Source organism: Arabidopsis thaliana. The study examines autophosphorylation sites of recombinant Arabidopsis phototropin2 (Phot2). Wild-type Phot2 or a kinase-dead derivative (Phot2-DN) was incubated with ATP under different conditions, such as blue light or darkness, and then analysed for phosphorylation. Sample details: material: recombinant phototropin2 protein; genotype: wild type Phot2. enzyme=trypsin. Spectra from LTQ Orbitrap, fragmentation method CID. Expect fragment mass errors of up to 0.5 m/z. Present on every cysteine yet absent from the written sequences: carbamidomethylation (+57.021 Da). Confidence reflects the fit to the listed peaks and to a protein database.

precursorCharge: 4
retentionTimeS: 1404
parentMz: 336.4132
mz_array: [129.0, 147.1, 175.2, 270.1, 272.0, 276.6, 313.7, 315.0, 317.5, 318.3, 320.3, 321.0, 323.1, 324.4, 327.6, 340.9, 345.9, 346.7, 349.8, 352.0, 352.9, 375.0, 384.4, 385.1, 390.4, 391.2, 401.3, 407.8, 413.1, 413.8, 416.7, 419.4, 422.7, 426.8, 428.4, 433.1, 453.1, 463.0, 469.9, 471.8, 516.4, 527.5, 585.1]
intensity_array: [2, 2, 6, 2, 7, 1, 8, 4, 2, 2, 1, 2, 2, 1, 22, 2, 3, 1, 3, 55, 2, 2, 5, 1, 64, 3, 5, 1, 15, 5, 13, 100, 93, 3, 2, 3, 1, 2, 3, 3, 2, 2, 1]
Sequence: FKDFDIIECGV
Estimated confidence: speculative, 35%
Competing matches: other (fair, 65%)
Peak annotations: 175.2 (y2); 327.6 (b5²⁺)